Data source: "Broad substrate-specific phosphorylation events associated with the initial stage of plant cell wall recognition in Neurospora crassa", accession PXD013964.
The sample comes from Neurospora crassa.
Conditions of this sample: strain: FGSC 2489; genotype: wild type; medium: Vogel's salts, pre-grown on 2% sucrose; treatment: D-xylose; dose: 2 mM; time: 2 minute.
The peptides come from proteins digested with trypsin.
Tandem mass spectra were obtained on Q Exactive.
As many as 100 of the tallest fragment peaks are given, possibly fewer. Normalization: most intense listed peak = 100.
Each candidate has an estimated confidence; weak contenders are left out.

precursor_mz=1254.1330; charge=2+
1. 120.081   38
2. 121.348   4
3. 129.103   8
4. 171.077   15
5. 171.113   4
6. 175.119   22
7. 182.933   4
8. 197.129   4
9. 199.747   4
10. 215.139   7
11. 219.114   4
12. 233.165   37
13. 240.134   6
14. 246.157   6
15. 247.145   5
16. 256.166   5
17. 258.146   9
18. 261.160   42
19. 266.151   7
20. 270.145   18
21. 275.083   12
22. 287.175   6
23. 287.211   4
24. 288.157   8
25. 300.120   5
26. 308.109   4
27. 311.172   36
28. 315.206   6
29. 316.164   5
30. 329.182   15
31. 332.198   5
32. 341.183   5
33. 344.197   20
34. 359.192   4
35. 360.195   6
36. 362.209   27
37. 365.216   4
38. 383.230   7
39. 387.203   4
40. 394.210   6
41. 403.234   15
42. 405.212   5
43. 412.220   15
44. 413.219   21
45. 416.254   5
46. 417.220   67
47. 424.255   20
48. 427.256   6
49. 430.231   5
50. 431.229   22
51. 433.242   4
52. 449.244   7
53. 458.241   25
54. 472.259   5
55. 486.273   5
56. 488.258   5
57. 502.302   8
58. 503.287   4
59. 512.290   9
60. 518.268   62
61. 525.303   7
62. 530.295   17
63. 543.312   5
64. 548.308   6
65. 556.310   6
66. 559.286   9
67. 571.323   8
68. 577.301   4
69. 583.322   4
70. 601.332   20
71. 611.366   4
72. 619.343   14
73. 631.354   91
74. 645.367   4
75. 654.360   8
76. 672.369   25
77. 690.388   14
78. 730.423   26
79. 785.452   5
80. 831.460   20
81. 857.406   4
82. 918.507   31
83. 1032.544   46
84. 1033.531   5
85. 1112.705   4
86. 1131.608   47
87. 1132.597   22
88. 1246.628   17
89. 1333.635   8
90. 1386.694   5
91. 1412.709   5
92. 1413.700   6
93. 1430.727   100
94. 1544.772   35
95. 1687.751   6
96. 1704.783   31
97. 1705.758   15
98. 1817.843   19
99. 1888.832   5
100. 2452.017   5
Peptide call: FLTSVAALC[+57.0215]NPSDVNSTVLTGNAR
How sure: secure
Molecular formula: C106H175N31O37S; Error: +1.1 ppm; Share of listed intensity explained: 69%; Backbone bonds with an ion: 21 of 23; Protein: Pentafunctional AROM polypeptide (aro-1, Q8X071); Position in protein: 491-514; Measured neutral mass: 2506.251 Da
Fragment assignments:
120.08	imm F
171.11	int. VA
175.12	y1
197.13	int. LT-18
215.14	int. LT
233.17	a2
240.13	int. SVA-18
246.16	y2
256.17	int. AAL
258.15	int. SVA
261.16	b2
270.15	int. TSV-18
275.08	int. C[+57.0215]N
288.16	int. TSV
300.12	int. PSD
329.18	int. SVAA
344.20	b3-18
359.19	int. TSVA
360.20	y3
362.21	b3
417.22	y4
431.23	b4-18
449.24	b4
518.27	y5
530.30	b5-18
548.31	b5
601.33	b6-18
619.34	b6
631.35	y6
672.37	b7-18
690.39	b7
730.42	y7
785.45	b8-18
831.46	y8
918.51	y9
1032.54	y10
1131.61	y11
1246.63	y12
1412.71	y14-18
1413.70	y14-17
1430.73	y14
1544.77	y15
1687.75	y16-17
1704.78	y16